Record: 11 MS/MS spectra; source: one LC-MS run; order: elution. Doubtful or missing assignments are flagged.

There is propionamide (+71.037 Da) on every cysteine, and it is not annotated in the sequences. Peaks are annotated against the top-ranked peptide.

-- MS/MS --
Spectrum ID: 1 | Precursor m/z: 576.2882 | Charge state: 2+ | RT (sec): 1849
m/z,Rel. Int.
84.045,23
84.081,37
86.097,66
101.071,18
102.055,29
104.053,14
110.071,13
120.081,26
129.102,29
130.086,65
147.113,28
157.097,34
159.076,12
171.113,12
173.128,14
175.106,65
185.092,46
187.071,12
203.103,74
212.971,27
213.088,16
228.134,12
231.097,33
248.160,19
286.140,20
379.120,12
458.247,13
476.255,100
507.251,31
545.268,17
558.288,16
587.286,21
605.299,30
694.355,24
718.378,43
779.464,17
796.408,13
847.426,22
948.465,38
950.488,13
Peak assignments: 84.045 -> imm E-H2O, 84.081 -> imm K-NH3, 86.097 -> imm L/I, 102.055 -> imm E, 104.053 -> imm M, 129.102 -> y1-H2O, 130.086 -> y1-NH3, 147.113 -> y1, 175.106 -> a2, 185.092 -> b2-H2O, 203.103 -> b2, 213.088 -> int TE-H2O, 231.097 -> int TE, 248.160 -> y2, 286.140 -> b3-H2O, 458.247 -> y4-H2O, 476.255 -> y4, 587.286 -> y5-H2O, 605.299 -> y5, 718.378 -> y6, 847.426 -> y7, 948.465 -> y8
Suggested sequence: TTTELEPMTK as its M+1 isotope
Estimated probability: 99%
Modifications: none
Elemental formula: C48H83N11O19S
Calculated mass: 1149.5587 Da
Cleavages seen: 7 of 9
From protein: V-set and immunoglobulin domain-containing protein 1 (VSIG1, Q29RR6)

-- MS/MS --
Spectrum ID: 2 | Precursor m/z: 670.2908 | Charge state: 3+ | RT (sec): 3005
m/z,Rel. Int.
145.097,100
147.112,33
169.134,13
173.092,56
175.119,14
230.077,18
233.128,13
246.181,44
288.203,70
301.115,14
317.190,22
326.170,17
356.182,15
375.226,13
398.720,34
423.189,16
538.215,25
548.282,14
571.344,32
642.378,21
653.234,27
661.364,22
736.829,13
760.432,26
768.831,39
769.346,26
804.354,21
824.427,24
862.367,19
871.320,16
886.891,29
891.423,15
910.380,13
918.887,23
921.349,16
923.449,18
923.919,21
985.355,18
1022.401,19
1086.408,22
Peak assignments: 145.097 -> a2, 147.112 -> y1, 173.092 -> b2, 246.181 -> y2, 301.115 -> int AND, 326.170 -> int PVE, 375.226 -> y3, 571.344 -> y5, 642.378 -> y6, 768.831 -> y13^2, 804.354 -> y14^2, 886.891 -> y16-CH4SO^2, 910.380 -> y16-NH3^2, 918.887 -> y16^2
Suggested sequence: TANDAGYFDNEM(+15.99)APVEVK + a sodium ion in place of a proton (+21.982 Da) (site open)
Estimated probability: 40%
Not ruled out: other, 60%

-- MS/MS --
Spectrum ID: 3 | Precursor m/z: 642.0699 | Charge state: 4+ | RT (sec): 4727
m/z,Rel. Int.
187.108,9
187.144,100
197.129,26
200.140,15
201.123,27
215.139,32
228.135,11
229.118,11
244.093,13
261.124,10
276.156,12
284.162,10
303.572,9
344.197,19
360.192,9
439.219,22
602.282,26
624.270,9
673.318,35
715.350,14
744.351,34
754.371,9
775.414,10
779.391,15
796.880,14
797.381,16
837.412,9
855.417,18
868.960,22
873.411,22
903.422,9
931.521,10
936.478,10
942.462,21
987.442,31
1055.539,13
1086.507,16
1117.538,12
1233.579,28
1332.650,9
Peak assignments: 187.144 -> a2, 197.129 -> b2-H2O, 201.123 -> int IS, 215.139 -> b2, 228.135 -> int LGG, 244.093 -> int DQ, 261.124 -> int YP, 276.156 -> y2, 284.162 -> b3-H2O, 344.197 -> int PVF, 360.192 -> int VYP, 439.219 -> y3, 602.282 -> y4, 673.318 -> y5, 715.350 -> y12^2, 744.351 -> y6, 754.371 -> b8-H2O, 796.880 -> y13^2, 797.381 -> y13^2 isotope, 837.412 -> y14-H2O^2, 855.417 -> b9-H2O, 873.411 -> y7, 987.442 -> y8, 1086.507 -> y9, 1117.538 -> b11-H2O, 1233.579 -> y10, 1332.650 -> y11
Suggested sequence: TISLGGDQTVYPVFVNEAAYYEK as its M+1 isotope
Estimated probability: 99%
Modifications: none
Elemental formula: C118H174N26O38
Calculated mass: 2563.2482 Da
Cleavages seen: 13 of 22
From protein: Aspartoacylase (ASPA, F1MUZ8)

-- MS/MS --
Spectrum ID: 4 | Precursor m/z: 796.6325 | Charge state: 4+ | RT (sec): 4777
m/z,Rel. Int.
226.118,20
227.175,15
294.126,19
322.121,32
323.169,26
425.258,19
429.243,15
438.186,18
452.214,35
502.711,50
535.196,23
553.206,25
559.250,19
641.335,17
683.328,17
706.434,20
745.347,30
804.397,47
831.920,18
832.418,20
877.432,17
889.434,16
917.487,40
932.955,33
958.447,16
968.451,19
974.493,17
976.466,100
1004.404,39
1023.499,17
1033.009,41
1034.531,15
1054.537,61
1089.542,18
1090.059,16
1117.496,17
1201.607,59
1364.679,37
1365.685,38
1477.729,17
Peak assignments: 226.118 -> int PQ, 227.175 -> int LL, 294.126 -> a2, 322.121 -> b2, 323.169 -> int PPQ, 425.258 -> y3, 452.214 -> int PPQE, 535.196 -> b5-H2O, 553.206 -> b5, 641.335 -> y5, 804.397 -> y6, 831.920 -> y13^2, 832.418 -> y13^2 isotope, 889.434 -> y14^2, 917.487 -> y7, 932.955 -> y15^2, 976.466 -> y16^2, 1004.404 -> b9, 1033.009 -> y17^2, 1054.537 -> y8, 1089.542 -> y18^2, 1117.496 -> b10, 1201.607 -> y9, 1364.679 -> y10, 1365.685 -> y10 isotope
Suggested sequence: FCGSSPPQELLSSDNALYFHLYSEHLR as its M+2 isotope
Estimated probability: 99%
Modifications: only the fixed ones
Elemental formula: C143H209N37O44S
Calculated mass: 3180.4975 Da
Cleavages seen: 15 of 26
From protein: Cubilin (CUBN, F1MKV7)

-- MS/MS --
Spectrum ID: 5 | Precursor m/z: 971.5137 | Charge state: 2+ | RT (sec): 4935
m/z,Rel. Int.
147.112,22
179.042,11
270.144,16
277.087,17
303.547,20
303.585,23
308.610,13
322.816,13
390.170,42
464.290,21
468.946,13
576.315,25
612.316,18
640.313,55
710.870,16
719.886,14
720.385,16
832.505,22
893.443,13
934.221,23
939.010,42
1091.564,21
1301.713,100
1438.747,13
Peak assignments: 147.112 -> y1, 277.087 -> b2, 390.170 -> b3, 464.290 -> y4, 576.315 -> b5-CH4SO, 612.316 -> a5, 640.313 -> b5, 710.870 -> y14-H2O^2, 719.886 -> y14^2, 720.385 -> y14^2 isotope, 832.505 -> y8, 939.010 -> prec-CH4SO^2, 1091.564 -> y11, 1301.713 -> y13, 1438.747 -> y14
Suggested sequence: M(+15.99)ELLHPLGSDSPIAGFLK as its M+1 isotope
Estimated probability: 90%
Modifications: oxidation on M1
Elemental formula: C88H141N21O26S
Calculated mass: 1940.0077 Da
Cleavages seen: 8 of 17
From protein: Methylmalonyl-CoA epimerase, mitochondrial (MCEE, Q2KIZ3)

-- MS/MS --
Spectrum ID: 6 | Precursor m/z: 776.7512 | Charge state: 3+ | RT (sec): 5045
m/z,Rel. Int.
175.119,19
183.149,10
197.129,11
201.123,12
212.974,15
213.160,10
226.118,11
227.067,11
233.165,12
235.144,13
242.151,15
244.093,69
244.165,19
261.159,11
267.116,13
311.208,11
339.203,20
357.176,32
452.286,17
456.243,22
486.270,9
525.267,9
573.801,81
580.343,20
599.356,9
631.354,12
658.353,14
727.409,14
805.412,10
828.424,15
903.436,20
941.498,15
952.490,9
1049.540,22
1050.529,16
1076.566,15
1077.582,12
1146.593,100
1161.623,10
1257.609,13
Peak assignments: 213.160 -> int IV, 226.118 -> int QP, 227.067 -> b2-NH3, 242.151 -> int QI, 244.093 -> b2, 244.165 -> y2, 339.203 -> int LQP, 357.176 -> b3, 452.286 -> int ILQP, 456.243 -> b4, 525.267 -> y9^2, 573.801 -> y10^2, 580.343 -> int PAGILQ, 658.353 -> y6, 805.412 -> y7, 828.424 -> b8, 941.498 -> b9, 952.490 -> y8, 1049.540 -> y9, 1146.593 -> y10, 1257.609 -> y11-NH3
Suggested sequence: N(+0.98)QIVFPAGILQPPFFSAQQPK
Estimated probability: 80%
Not ruled out: NQ(+0.98)IVFPAGILQPPFFSAQQPK, 20%
From protein: Neprilysin (MME, E1BPL8)

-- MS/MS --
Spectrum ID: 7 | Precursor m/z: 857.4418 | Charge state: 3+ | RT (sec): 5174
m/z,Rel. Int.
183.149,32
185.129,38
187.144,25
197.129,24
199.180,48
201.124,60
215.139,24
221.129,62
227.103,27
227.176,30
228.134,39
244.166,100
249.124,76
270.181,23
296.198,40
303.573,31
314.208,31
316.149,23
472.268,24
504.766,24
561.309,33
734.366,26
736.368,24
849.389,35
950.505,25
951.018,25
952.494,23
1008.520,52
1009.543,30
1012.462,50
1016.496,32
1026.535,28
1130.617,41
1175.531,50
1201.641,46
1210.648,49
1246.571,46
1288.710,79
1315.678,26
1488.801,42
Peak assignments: 244.166 -> y2, 296.198 -> int SLL-H2O, 314.208 -> int SLL, 472.268 -> y4, 504.766 -> b11-H2O^2, 561.309 -> b12-H2O^2, 734.366 -> y6, 849.389 -> y7, 1008.520 -> b11-H2O, 1012.462 -> y8, 1026.535 -> b11, 1175.531 -> y9, 1210.648 -> b13, 1246.571 -> y10
Suggested sequence: ASLLAGHGFATLALAYYDFDDLPK as its M+1 isotope
Estimated probability: 90%
Modifications: none
Elemental formula: C121H177N27O35
Calculated mass: 2568.2900 Da
Cleavages seen: 9 of 23

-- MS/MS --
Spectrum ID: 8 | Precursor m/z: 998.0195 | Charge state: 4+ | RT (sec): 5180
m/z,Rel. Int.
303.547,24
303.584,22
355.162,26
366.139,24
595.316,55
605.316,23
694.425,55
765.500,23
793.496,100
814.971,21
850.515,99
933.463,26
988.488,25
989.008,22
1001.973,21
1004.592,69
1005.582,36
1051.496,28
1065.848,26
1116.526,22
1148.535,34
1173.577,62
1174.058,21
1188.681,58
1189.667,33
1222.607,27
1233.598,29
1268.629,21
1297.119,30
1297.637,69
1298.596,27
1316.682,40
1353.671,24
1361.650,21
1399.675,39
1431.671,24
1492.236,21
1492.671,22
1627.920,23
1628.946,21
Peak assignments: 355.162 -> int PAGE, 605.316 -> y5, 694.425 -> b6, 765.500 -> a7, 793.496 -> b7, 850.515 -> b8, 933.463 -> y25^3, 1004.592 -> b10, 1116.526 -> y19^2, 1188.681 -> b12, 1222.607 -> y21^2, 1399.675 -> y25^2, 1431.671 -> y12
Suggested sequence: RPLEVVVGPGPSPAGEVLMVEVENVAHEDFQVTEEVK as its M+3 isotope
Estimated probability: 80%
Not ruled out: RPLEVVVGPGPSPAGEVLMVEVEN(+0.98)VAHEDFQVTEEVK as its M+2 isotope, 5%
From protein: Lon protease homolog, mitochondrial (LONP1, Q59HJ6)

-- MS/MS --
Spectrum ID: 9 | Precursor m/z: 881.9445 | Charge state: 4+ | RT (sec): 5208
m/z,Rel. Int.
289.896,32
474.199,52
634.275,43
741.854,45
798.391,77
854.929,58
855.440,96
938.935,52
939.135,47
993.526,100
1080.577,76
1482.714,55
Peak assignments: 474.199 -> b4, 741.854 -> b13^2, 798.391 -> b14^2, 854.929 -> b15^2, 993.526 -> y8, 1080.577 -> y9, 1482.714 -> b13
Suggested sequence: DPFNPFELTNHAVLLVGYGTDAASGLDYWIVK as its M+2 isotope
Estimated probability: 60%
Not ruled out: other, 40%

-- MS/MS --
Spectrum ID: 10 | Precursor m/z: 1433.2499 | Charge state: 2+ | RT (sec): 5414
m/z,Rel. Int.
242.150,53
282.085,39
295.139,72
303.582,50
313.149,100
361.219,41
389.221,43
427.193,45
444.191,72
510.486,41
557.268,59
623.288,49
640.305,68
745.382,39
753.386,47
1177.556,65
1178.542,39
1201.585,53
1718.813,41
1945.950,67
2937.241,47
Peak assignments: -
Suggested sequence: no peptide assigned

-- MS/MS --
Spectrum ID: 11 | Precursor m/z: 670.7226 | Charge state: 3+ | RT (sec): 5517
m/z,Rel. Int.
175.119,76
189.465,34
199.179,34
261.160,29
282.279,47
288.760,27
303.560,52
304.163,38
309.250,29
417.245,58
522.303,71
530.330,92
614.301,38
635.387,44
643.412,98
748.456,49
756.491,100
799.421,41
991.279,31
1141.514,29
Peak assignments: 175.119 -> y1, 304.163 -> y2, 417.245 -> y3, 530.330 -> y4, 643.412 -> y5, 756.491 -> y6
Suggested sequence: EGLQEELIDIILLILER as its M+1 isotope
Estimated probability: 90%
Modifications: none
Elemental formula: C91H157N21O29
Calculated mass: 2008.1456 Da
Cleavages seen: 6 of 16
From protein: TBC1 domain family member 20 (TBC1D20, Q2T9Q1)

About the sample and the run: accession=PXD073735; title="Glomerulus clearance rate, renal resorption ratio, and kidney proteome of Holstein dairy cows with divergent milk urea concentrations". Material from Bos taurus was analysed. The sample: strain: German Holstein; material: kidney cortex and medulla; medium: total mixed ration, 15% crude protein. Enzyme: trypsin. The peptides were measured on Q Exactive HF.